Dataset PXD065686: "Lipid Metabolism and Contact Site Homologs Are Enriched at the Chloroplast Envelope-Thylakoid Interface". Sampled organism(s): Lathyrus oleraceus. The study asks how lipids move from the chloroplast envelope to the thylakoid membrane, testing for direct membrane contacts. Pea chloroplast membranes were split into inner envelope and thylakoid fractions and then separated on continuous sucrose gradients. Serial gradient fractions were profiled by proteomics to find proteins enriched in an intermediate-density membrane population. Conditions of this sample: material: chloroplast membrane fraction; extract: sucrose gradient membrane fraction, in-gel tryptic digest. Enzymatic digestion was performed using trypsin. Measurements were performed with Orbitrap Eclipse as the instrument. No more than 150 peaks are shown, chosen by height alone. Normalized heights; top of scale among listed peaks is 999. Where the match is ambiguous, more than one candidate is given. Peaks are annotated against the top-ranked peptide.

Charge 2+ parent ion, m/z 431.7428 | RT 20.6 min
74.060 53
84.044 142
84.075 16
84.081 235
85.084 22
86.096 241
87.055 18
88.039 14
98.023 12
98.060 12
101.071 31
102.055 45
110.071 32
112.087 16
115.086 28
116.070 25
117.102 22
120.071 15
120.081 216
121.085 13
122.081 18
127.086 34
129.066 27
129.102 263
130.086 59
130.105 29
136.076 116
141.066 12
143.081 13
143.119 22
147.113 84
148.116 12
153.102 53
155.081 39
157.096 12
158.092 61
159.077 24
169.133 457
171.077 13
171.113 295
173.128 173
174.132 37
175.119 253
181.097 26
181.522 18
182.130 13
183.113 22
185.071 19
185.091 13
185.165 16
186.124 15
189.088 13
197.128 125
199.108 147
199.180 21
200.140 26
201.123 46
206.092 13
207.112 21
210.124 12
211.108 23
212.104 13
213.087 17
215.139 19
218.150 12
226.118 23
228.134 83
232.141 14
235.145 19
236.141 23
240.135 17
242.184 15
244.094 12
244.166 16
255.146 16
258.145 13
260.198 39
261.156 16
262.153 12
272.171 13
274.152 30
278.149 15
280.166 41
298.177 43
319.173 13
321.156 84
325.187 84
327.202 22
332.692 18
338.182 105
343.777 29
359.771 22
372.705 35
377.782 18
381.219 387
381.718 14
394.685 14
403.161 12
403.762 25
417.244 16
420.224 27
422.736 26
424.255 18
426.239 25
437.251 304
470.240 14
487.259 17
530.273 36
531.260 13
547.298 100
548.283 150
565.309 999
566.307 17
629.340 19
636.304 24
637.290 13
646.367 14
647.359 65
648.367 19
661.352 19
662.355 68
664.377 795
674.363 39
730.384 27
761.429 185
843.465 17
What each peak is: 175.119 = y1 +R, 338.182 = y2 +Y, 437.251 = y3 +V, 565.309 = y4 +Q, 664.377 = y5 +V, 332.692 = y5 2+, 761.429 = y6 +P, 381.219 = y6 2+, 199.108 = b2 +TP, 298.177 = b3 +V, 426.239 = b4 +Q, 158.092 = y1-NH3, 321.156 = y2-NH3, 420.224 = y3-NH3, 547.298 = y4-H2O, 548.283 = y4-NH3, 372.705 = y6-NH3 2+, 181.097 = b2-H2O, 280.166 = b3-H2O, 74.060 = a1, 171.113 = a2, 422.736 = prec-H2O 2+, 169.133 = int(PV-CO), 197.128 = int(PV), 200.140 = int(VQ-CO), 228.134 = int(VQ), 325.187 = int(PVQ), 327.202 = int(VQV), 424.255 = int(PVQV), 84.044 = immonium Q-NH3, 101.071 = immonium Q, 112.087 = immonium R-NH3, 136.076 = immonium Y, 381.718 = y6 2+ iso1, 566.307 = y4 iso1
Assignment: TPVQVYR
Confidence: 0.99
Competing matches: none in contention
Modified residues: none | Molecular formula: C39H63N11O11 | Calculated mass: 861.4709 Da | Cleavages seen: 6 of 6 | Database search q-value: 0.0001 | Source protein: Beta-amylase (KIW84_015044, A0A9D5GZU6) | Protein positions: 220-226 | Protein's organism: Pisum sativum | Measured neutral mass: 861.471 Da